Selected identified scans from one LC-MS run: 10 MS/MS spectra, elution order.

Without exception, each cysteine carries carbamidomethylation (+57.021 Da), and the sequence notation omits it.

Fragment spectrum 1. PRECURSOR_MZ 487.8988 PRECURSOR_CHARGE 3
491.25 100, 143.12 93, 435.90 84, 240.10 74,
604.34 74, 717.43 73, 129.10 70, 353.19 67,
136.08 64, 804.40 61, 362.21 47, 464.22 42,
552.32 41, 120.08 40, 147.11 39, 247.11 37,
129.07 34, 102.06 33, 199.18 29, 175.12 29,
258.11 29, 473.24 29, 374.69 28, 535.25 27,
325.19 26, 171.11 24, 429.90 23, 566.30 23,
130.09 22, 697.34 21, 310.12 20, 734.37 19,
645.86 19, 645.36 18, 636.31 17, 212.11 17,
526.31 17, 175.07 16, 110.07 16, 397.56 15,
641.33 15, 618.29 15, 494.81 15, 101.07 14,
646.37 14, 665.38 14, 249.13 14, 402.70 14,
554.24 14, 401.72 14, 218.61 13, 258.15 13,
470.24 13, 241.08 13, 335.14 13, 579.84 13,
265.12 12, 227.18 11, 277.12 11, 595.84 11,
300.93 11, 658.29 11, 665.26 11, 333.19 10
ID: RCFATECDFKK
P(correct): 90%
Not ruled out: none found
Elemental formula: C62H96N18O19S2
Calculated mass: 1460.6541 Da
Matched intensity: 18%
Stretches of unproven order: R1-A4, C7-K10
Peak assignments:
147.11: y1
697.34: y5
464.22: y7^2
535.25: b4
636.31: b5
658.29: b10^2
129.10: y1-18
130.09: y1-17
618.29: b5-18
102.06: E immonium
120.08: F immonium

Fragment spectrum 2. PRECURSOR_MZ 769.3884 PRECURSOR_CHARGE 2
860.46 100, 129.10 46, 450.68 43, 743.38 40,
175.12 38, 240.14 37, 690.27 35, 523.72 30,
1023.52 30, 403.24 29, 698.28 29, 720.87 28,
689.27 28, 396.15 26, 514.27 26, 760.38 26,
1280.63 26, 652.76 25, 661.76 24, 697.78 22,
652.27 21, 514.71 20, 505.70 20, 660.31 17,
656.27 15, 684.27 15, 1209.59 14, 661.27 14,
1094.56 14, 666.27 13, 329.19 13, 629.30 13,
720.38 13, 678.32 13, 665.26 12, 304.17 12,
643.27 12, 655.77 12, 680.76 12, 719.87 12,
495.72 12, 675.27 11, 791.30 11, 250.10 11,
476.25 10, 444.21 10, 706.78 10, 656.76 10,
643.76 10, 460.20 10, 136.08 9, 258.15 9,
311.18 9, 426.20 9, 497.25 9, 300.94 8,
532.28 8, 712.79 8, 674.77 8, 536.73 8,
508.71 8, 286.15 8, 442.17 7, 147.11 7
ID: EKADAYPSSLSGGQK
P(correct): 99%
Not ruled out: none found
Elemental formula: C65H104N18O25
Calculated mass: 1536.7420 Da
Matched intensity: 33%
Stretches of unproven order: E1-K2, P7-L10, S11-Q14
Peak assignments:
147.11: y1
476.25: y5
860.46: y9
1023.52: y10
1094.56: y11
1209.59: y12
1280.63: y13
258.15: b2
329.19: b3
444.21: b4
678.32: b6
129.10: y1-18
240.14: b2-18
311.18: b3-18
426.20: b4-18
660.31: b6-18
760.38: precursor-18^2
136.08: Y immonium

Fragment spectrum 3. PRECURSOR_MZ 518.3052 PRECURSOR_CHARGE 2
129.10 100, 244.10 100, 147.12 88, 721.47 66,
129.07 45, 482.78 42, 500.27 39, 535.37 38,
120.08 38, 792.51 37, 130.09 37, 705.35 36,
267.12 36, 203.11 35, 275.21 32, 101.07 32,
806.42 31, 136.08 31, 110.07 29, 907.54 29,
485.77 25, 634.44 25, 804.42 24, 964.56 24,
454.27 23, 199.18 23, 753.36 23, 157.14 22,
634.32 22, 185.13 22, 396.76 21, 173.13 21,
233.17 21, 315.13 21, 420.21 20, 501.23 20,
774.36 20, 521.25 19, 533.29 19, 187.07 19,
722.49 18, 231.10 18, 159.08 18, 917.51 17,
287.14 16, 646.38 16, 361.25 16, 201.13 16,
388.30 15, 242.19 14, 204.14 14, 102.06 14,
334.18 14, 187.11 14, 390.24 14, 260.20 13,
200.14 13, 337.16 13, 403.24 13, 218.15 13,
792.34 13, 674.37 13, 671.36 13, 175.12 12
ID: AGDASVFLKK
P(correct): 99%
Not ruled out: none found
Elemental formula: C47H78N12O14
Calculated mass: 1034.5760 Da
Matched intensity: 51%
Stretches of unproven order: none
Peak assignments:
147.12: y1
275.21: y2
388.30: y3
535.37: y4
634.44: y5
721.47: y6
792.51: y7
396.76: y7^2
907.54: y8
454.27: y8^2
964.56: y9
482.78: y9^2
129.07: b2
244.10: b3
315.13: b4
501.23: b6
129.10: y1-18
130.09: y1-17
101.07: a2
287.14: a4
334.18: int. SVF
120.08: F immonium

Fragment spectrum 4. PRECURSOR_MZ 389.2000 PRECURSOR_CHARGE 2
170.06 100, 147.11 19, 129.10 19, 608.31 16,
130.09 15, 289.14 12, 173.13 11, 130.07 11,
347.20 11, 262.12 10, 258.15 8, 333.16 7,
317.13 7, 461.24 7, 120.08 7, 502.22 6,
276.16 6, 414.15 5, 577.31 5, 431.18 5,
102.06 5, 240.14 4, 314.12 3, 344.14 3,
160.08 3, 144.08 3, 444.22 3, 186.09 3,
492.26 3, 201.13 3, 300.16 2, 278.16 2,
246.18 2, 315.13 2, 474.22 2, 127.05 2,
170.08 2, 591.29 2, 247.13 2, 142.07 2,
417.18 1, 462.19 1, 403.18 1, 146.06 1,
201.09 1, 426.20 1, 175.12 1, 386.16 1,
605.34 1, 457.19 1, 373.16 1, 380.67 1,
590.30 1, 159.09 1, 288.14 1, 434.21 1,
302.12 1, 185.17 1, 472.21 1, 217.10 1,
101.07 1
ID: GDIMDVK
P(correct): 90%
Not ruled out: none found
Elemental formula: C32H56N8O12S
Calculated mass: 776.3738 Da
Matched intensity: 18%
Stretches of unproven order: G1-D2, M4-D5
Peak assignments:
147.11: y1
246.18: y2
492.26: y4
605.34: y5
129.10: y1-18
130.09: y1-17
258.15: a3

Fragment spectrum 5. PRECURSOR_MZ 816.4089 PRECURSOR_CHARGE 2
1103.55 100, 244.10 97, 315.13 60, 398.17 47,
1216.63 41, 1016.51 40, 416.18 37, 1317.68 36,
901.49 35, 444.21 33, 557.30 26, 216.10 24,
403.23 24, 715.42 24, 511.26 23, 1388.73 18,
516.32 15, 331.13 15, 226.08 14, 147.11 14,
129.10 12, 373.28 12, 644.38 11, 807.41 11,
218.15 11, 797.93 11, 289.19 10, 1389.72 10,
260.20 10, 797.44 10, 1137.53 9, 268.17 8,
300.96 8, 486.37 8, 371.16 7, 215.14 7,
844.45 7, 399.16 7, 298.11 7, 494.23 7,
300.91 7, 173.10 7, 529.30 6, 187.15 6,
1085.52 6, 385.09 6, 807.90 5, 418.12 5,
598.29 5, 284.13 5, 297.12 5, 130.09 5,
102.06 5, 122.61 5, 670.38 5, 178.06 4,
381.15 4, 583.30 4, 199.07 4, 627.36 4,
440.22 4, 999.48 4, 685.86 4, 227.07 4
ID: NEATLSDGEAQLNAAK
P(correct): 99%
Not ruled out: none found
Elemental formula: C66H110N20O28
Calculated mass: 1630.7798 Da
Matched intensity: 74%
Stretches of unproven order: N1-E2, G8-E9
Peak assignments:
147.11: y1
218.15: y2
289.19: y3
403.23: y4
516.32: y5
644.38: y6
715.42: y7
901.49: y9
1016.51: y10
1103.55: y11
1216.63: y12
1317.68: y13
244.10: b2
315.13: b3
416.18: b4
129.10: y1-18
130.09: y1-17
627.36: y6-17
999.48: y10-17
685.86: y14-18^2
226.08: b2-18
227.07: b2-17
297.12: b3-18
298.11: b3-17
398.17: b4-18
511.26: b5-18
598.29: b6-18
216.10: a2
807.41: precursor-18^2
807.90: precursor-17^2
173.10: int. AT
187.15: int. TL-28
215.14: int. TL
102.06: E immonium

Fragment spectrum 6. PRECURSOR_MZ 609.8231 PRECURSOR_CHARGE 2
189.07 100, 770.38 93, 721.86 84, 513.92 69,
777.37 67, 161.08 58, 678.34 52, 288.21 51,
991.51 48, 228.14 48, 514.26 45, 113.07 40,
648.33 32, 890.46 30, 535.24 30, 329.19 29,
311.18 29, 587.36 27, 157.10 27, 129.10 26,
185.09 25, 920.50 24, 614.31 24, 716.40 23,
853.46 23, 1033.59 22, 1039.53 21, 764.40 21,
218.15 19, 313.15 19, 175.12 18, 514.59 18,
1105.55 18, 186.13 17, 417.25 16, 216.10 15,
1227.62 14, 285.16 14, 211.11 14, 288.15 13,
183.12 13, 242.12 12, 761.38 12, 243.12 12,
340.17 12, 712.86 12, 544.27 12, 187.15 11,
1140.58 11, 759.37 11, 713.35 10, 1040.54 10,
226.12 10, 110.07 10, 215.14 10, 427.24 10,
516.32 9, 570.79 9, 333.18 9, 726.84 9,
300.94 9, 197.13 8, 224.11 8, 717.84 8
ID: INTIEISDDAK
P(correct): 99%
Not ruled out: none found
Elemental formula: C51H87N13O21
Calculated mass: 1217.6139 Da
Matched intensity: 26%
Stretches of unproven order: S7-D8, A10-K11
Peak assignments:
218.15: y2
333.18: y3
535.24: y5
648.33: y6
777.37: y7
890.46: y8
991.51: y9
1105.55: y10
228.14: b2
329.19: b3
129.10: y1-18
759.37: y7-18
544.27: y10-18^2
211.11: b2-17
311.18: b3-18
Further peaks fit a co-eluting peptide: GMVPSGASTGEHEAVELR (3+), giving y1 175.12, b2 189.07, y2 288.21, y3 417.25, y4 516.32, y5 587.36, y6 716.40, y7 853.46, y9 1039.53, y10 1140.58

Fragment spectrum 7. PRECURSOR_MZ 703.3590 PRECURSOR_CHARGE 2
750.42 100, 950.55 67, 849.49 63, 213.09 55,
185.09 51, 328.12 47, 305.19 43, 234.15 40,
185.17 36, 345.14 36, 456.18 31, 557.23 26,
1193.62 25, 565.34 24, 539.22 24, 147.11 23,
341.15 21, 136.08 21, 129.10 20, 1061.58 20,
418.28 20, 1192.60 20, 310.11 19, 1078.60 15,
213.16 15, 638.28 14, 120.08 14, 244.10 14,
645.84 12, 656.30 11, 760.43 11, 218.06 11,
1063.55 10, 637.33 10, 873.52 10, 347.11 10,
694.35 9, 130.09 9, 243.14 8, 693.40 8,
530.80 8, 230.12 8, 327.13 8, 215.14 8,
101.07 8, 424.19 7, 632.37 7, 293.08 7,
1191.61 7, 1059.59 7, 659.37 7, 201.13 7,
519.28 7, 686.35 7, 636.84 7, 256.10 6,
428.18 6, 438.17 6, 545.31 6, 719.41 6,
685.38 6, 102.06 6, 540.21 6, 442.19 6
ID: DPDQTVGQFLASK
P(correct): 99%
Not ruled out: none found
Elemental formula: C61H96N16O22
Calculated mass: 1404.6885 Da
Matched intensity: 78%
Stretches of unproven order: none
Peak assignments:
147.11: y1
234.15: y2
305.19: y3
418.28: y4
565.34: y5
693.40: y6
750.42: y7
849.49: y8
950.55: y9
1078.60: y10
1193.62: y11
645.84: y12^2
213.09: b2
328.12: b3
456.18: b4
557.23: b5
656.30: b6
129.10: y1-18
130.09: y1-17
1061.58: y10-17
530.80: y10-18^2
636.84: y12-18^2
637.33: y12-17^2
310.11: b3-18
438.17: b4-18
539.22: b5-18
638.28: b6-18
185.09: a2
428.18: a4
694.35: precursor-18^2
201.13: int. TV
230.12: int. QT
244.10: int. DQ
327.13: int. DQT-18
341.15: int. PDQ
345.14: int. DQT
101.07: Q immonium
120.08: F immonium

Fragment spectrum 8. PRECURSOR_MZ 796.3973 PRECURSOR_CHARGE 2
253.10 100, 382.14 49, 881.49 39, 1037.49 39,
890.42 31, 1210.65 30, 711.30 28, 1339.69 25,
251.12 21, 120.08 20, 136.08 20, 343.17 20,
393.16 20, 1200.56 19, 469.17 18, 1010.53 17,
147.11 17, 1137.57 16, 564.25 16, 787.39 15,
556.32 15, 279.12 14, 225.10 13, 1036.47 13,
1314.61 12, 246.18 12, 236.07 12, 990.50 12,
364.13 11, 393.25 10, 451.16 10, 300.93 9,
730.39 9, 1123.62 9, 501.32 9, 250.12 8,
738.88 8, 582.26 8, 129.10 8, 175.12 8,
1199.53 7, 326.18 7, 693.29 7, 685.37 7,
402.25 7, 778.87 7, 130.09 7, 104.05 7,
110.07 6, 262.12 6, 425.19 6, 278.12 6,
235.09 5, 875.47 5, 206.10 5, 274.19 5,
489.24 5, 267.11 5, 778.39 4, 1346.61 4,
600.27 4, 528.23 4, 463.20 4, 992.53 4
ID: DHESLEPVEYFVK
P(correct): 99%
Not ruled out: none found
Elemental formula: C73H106N16O24
Calculated mass: 1590.7566 Da
Matched intensity: 64%
Stretches of unproven order: P7-V8
Peak assignments:
147.11: y1
246.18: y2
393.25: y3
556.32: y4
685.37: y5
881.49: y7
1010.53: y8
1123.62: y9
1210.65: y10
1339.69: y11
738.88: y12^2
253.10: b2
382.14: b3
469.17: b4
582.26: b5
711.30: b6
1036.47: b9
1199.53: b10
600.27: b10^2
1346.61: b11
129.10: y1-18
130.09: y1-17
992.53: y8-18
235.09: b2-18
364.13: b3-18
451.16: b4-18
564.25: b5-18
693.29: b6-18
225.10: a2
787.39: precursor-18^2
267.11: int. HE
326.18: int. EPV
489.24: int. PVEY
110.07: H immonium
120.08: F immonium
136.08: Y immonium
Further peaks fit a co-eluting peptide: MFNYFCNDVQVR (2+), giving y1 175.12, y2 274.19, b2 279.12, b3 393.16, y3 402.25, y4 501.32, y6 730.39, y7 890.42, y8 1037.49, y9 1200.56, y10 1314.61

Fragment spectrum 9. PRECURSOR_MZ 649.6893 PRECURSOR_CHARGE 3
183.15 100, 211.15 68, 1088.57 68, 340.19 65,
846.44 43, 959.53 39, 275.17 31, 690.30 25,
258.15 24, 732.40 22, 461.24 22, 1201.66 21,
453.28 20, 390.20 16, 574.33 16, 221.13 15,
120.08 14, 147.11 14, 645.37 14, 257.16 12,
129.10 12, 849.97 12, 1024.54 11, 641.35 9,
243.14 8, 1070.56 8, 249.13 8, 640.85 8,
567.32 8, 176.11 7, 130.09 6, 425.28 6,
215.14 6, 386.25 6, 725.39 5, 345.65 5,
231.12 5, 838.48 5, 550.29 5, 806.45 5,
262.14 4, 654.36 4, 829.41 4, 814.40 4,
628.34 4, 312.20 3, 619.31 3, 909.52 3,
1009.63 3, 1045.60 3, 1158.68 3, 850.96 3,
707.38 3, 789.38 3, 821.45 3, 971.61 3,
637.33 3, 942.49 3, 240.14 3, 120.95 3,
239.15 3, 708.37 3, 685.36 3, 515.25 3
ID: FTSPVRPFILVPSEDDK
P(correct): 90%
Not ruled out: none found
Elemental formula: C90H139N21O27
Calculated mass: 1946.0149 Da
Matched intensity: 15%
Stretches of unproven order: F1-T2, P4-I9, P12-D15
Peak assignments:
147.11: y1
262.14: y2
690.30: y6
345.65: y6^2
789.38: y7
806.45: y14^2
849.97: y15^2
249.13: b2
1045.60: b9
1158.68: b10
129.10: y1-18
130.09: y1-17
231.12: b2-18
221.13: a2
120.08: F immonium

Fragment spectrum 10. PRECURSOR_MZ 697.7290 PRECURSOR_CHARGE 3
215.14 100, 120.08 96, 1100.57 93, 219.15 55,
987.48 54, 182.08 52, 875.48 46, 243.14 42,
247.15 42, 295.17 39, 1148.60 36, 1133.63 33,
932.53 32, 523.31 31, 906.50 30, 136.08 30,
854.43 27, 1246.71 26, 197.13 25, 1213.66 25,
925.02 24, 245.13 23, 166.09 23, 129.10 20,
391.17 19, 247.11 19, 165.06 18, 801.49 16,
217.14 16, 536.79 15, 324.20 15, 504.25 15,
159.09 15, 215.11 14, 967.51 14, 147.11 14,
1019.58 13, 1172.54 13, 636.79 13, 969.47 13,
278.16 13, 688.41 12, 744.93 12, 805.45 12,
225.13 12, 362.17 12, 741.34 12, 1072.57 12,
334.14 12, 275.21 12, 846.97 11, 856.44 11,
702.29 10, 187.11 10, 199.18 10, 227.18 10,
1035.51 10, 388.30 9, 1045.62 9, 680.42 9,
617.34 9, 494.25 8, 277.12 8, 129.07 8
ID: EIVGGFEILNLTNSTDIKK
P(correct): 99%
Not ruled out: none found
Elemental formula: C93H155N23O31
Calculated mass: 2090.1259 Da
Matched intensity: 38%
Stretches of unproven order: E1-I2, G5-F6, E7-I8, N13-D16
Peak assignments:
147.11: y1
275.21: y2
388.30: y3
805.45: y7
906.50: y8
1019.58: y9
1133.63: y10
1246.71: y11
744.93: y13^2
846.97: y15^2
875.48: y16^2
925.02: y17^2
243.14: b2
1072.57: b10
129.10: y1-18
225.13: b2-18
324.20: b3-18
215.14: a2
334.14: int. GFE
391.17: int. GGFE
120.08: F immonium

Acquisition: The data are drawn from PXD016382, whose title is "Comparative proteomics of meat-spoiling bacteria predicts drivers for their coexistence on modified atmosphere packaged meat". The sample: material: bacterial cells; medium: meat simulation medium; time: exponential growth phase. Digestion enzyme: trypsin. Spectra from Q Exactive HF-X, fragmentation method HCD.